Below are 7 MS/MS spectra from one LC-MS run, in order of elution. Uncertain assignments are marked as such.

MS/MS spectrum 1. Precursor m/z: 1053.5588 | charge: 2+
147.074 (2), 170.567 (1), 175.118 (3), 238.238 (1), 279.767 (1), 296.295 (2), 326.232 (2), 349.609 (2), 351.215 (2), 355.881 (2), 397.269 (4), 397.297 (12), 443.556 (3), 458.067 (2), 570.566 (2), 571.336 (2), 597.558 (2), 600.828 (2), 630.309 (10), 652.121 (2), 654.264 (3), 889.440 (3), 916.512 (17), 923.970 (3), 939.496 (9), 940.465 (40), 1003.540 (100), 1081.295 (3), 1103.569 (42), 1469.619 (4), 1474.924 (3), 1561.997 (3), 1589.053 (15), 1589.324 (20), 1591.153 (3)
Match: AFLTVDRLSTLYNNSVHR
Estimated probability: 0.60
Also possible: none in contention
Observed mass: 2105.103 Da
Fragment ions: 175.118 y1+, 600.828 b11-NH3++, 889.440 y7+, 916.512 b8+, 1003.540 b9+, 1103.569 y9+

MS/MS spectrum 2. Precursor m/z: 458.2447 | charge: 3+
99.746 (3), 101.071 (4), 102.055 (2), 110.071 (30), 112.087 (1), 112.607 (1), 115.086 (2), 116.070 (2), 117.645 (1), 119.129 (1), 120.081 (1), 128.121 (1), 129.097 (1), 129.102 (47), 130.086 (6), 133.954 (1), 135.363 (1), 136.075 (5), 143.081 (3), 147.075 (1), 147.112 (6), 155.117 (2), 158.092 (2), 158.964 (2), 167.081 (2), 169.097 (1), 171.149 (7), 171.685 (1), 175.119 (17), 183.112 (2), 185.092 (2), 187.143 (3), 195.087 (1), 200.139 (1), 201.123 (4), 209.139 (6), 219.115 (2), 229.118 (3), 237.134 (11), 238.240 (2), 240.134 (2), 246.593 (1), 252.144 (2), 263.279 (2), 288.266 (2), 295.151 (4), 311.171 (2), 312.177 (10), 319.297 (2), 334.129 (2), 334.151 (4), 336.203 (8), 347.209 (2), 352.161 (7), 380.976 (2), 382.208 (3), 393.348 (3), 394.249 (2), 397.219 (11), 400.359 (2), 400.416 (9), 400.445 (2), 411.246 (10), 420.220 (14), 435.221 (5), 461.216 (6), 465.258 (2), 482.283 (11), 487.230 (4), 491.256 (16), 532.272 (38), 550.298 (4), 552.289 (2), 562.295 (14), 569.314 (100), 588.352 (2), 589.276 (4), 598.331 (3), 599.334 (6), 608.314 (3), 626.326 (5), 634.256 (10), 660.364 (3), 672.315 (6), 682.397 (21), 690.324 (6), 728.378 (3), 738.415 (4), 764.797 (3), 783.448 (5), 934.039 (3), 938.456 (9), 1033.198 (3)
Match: VVHVDYKPSNSK
Estimated probability: 0.98
Also possible: none in contention
Chemical formula: C61H97N17O19
Share of listed intensity explained: 30%
Observed mass: 1371.712 Da
Fragment ions: 110.071 Imm-H, 129.102 y1-H2O+, 130.086 y1-NH3+, 136.075 Imm-Y, 147.112 y1+, 171.149 a2+, 336.203 b3+, 352.161 internal-HVD, 435.221 y4+, 461.216 y8-NH3++, 532.272 y5+, 550.298 b5+, 660.364 y6+, 938.456 y8+
Probable second peptide in the scan: KGGAM[Oxidation]QTISAVHR, charge 3, m/z 457.91; its peaks: 175.119 y1+, 312.177 y2+, 411.246 y3+, 482.283 y4+, 569.314 y5+, 589.276 b6+, 682.397 y6+, 690.324 b7+, 783.448 y7+

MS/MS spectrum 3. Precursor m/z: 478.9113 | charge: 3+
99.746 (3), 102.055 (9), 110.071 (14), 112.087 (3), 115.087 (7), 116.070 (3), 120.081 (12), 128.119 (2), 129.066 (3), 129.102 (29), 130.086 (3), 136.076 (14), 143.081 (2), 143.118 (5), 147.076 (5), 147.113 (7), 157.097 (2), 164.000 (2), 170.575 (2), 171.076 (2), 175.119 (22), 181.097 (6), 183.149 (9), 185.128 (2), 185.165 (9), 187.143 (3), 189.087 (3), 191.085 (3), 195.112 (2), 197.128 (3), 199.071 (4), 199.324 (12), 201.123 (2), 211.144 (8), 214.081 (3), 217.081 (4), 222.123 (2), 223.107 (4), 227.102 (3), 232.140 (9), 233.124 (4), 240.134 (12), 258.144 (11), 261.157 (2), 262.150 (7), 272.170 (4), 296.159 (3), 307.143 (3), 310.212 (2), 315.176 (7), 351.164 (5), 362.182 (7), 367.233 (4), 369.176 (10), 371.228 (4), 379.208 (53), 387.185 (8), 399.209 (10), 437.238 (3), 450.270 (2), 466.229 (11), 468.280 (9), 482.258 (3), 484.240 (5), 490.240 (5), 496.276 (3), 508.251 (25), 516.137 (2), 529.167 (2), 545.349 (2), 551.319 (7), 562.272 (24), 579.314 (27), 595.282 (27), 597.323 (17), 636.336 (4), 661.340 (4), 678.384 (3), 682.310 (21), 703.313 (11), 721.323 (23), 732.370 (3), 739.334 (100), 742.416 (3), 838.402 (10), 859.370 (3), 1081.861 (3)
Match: EKEPLVGSSEFGR
Estimated probability: 0.99
Also possible: none in contention
Chemical formula: C62H99N17O22
Share of listed intensity explained: 67%
Observed mass: 1433.712 Da
Fragment ions: 102.055 a1+, 112.087 Imm-R-NH3, 120.081 Imm-F, 129.102 internal-VG-CO, 157.097 internal-VG, 175.119 y1+, 183.149 internal-PL-CO, 189.087 internal-SE-CO, 199.071 internal-SE-H2O, 211.144 internal-PL, 217.081 internal-SE, 227.102 internal-EP, 232.140 y2+, 240.134 b2-H2O+, 258.144 b2+, 310.212 internal-PLV, 362.182 y3-NH3+, 367.233 internal-PLVG, 369.176 b3-H2O+, 379.208 y3+, 387.185 b3+, 466.229 b4-H2O+, 468.280 internal-KEPL, 484.240 b4+, 490.240 y4-H2O+, 508.251 y4+, 579.314 b5-H2O+, 595.282 y5+, 597.323 b5+, 678.384 b6-H2O+, 682.310 y6+, 721.323 y7-H2O+, 739.334 y7+, 838.402 y8+

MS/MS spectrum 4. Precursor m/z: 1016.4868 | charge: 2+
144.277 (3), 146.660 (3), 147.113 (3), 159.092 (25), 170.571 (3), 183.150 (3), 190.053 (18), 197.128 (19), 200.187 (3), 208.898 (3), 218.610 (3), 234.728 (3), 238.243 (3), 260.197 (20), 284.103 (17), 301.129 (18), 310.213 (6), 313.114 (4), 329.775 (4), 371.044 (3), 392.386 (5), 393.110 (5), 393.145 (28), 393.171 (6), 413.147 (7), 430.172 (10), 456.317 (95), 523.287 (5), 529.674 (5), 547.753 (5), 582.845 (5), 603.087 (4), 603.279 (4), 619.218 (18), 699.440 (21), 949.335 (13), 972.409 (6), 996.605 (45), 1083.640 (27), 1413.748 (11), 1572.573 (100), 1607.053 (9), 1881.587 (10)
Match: [Acetyl]-M[Oxidation]WNESNESPSLGSVPVIK
Estimated probability: 0.90
Also possible: none in contention
Chemical formula: C88H138N22O31S
Share of listed intensity explained: 57%
Observed mass: 2030.959 Da
Fragment ions: 147.113 y1+, 159.092 Imm-W, 190.053 b1+, 197.128 internal-VP, 260.197 y2+, 301.129 internal-WN, 310.213 internal-PVI, 430.172 internal-WNE, 456.317 y4+, 619.218 b4+, 699.440 y7+, 949.335 b7+, 996.605 y10+, 1083.640 y11+, 1413.748 y14+

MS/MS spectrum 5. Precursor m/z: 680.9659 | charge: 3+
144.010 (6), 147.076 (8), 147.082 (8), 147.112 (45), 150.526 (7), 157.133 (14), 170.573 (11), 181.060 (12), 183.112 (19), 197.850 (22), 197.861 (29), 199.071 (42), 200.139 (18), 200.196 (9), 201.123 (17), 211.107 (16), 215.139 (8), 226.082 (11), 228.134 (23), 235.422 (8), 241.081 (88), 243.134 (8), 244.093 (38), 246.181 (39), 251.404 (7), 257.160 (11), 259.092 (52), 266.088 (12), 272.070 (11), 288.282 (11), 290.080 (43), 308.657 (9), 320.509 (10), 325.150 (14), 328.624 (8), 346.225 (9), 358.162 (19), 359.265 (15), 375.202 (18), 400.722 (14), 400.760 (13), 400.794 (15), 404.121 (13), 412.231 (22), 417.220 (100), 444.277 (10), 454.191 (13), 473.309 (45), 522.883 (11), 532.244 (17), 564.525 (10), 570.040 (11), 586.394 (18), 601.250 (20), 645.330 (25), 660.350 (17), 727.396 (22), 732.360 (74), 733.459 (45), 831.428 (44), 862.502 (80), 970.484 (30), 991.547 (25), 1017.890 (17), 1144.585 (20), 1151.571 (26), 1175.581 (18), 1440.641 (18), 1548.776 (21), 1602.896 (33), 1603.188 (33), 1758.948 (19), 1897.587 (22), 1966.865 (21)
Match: [Acetyl]-SEVNEC[Carbamidomethyl]EC[Carbamidomethyl]EEFLNIVK
Estimated probability: 0.99
Also possible: none in contention
Chemical formula: C85H133N21O33S2
Share of listed intensity explained: 34%
Observed mass: 2039.876 Da
Fragment ions: 147.112 y1+, 241.081 b2-H2O+, 246.181 y2+, 259.092 b2+, 358.162 b3+, 359.265 y3+, 375.202 internal-FLN, 404.121 internal-NEC[Carbamidomethyl], 454.191 b4-H2O+, 473.309 y4+, 586.394 y5+, 601.250 b5+, 733.459 y6+, 862.502 y7+, 991.547 y8+, 1151.571 y9+, 1440.641 y11+
Probable second peptide in the scan: KLEQDINELEVSLDGANR, charge 3, m/z 681.68; its peaks: 417.220 y4+, 532.244 y5+, 645.330 y6+, 727.396 b6+, 732.360 y7+, 831.428 y8+, 970.484 b8+

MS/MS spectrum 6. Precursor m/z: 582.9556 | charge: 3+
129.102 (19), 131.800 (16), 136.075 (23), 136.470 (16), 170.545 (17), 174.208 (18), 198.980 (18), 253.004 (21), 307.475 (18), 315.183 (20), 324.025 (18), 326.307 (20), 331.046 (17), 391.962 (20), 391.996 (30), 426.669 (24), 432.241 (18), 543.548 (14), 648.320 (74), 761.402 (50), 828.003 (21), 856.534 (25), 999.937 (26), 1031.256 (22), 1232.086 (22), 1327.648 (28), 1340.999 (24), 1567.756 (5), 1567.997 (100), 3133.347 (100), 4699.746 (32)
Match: TAQDWAEALLSEDGIK
Estimated probability: 0.60
Also possible: none in contention
Observed mass: 1745.845 Da
Fragment ions: 129.102 y1-H2O+, 432.241 y4+, 648.320 y6+, 761.402 y7+

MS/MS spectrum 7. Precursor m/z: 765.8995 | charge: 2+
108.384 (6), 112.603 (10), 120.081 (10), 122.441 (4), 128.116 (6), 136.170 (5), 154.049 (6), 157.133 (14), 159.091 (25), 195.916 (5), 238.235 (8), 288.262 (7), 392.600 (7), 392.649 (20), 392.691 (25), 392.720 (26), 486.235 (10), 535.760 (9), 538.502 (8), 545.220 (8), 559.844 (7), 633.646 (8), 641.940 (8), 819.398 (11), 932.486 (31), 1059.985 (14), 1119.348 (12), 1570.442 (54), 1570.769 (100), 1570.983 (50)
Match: AIWDIINWSDVAK
Estimated probability: 0.90
Also possible: none in contention
Chemical formula: C72H107N17O20
Share of listed intensity explained: 18%
Observed mass: 1529.784 Da
Fragment ions: 157.133 a2+, 159.091 Imm-W, 486.235 b4+, 819.398 y7+, 932.486 y8+

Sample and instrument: Sample organism: Schistosoma mansoni. Sample details: material: esophageal fragment of adult worm; time: adult, 45 days after mouse infection. The protease used was trypsin. Instrument for these spectra: Q Exactive HF.